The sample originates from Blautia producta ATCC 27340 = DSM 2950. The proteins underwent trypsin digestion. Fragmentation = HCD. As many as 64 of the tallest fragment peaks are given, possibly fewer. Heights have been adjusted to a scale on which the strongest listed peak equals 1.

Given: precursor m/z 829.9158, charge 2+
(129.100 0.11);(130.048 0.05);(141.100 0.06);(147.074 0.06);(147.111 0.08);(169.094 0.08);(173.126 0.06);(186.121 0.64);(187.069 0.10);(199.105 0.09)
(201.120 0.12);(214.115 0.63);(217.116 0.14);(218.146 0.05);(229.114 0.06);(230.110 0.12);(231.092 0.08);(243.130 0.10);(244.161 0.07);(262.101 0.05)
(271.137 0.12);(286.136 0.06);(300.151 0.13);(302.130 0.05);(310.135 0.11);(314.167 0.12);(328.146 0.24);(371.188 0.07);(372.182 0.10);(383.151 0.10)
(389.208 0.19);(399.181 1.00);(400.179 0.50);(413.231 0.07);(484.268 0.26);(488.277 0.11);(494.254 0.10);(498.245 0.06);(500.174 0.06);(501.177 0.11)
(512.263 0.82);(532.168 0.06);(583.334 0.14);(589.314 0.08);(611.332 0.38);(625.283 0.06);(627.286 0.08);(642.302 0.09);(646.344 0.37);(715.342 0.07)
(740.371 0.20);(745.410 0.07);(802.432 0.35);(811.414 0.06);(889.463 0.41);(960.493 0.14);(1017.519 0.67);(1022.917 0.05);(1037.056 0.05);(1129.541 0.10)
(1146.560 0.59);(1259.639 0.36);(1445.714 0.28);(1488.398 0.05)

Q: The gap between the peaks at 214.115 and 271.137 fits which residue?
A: With a residue mass of 57.021, glycine (G) matches the gap of 57.022.

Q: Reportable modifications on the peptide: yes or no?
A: Nope.

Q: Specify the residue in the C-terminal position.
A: Lysine, symbol K.

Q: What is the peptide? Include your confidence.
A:
#1 NVGEIEGASGVGTVGNAK - 0.90

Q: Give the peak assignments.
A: y1 at 147.111 | y2 at 218.146 | y4 at 389.208 | y5 at 488.277 | y7 at 646.344 | y8 at 745.410 | y9 at 802.432 | y10 at 889.463 | y11 at 960.493 | y12 at 1017.519 | y13 at 1146.560 | y14 at 1259.639 | y16 at 1445.714 | b2 at 214.115 | b3 at 271.137 | b4 at 400.179 | b6 at 642.302 | y1-H2O at 129.100 | y2-NH3 at 201.120 | y4-NH3 at 372.182 | y13-NH3 at 1129.541 | b4-NH3 at 383.151 | b6-NH3 at 625.283 | a2 at 186.121 | internal-GE at 187.069 | internal-EI at 243.130 | internal-VGE at 286.136 | internal-GEI at 300.151 | internal-IEGA at 371.188

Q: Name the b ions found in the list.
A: b2, b3, b4 and b6.

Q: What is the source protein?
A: Fe-S cluster assembly scaffold protein NifU (nifU, A0ABX6JJR7), residues 15 to 32.

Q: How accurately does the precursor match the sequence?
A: Using the theoretical m/z of 829.9208, one obtains an error of -6.1 ppm.

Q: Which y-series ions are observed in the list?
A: y1, y2, y4, y5, y7, y8, y9, y10, y11, y12, y13, y14 and y16.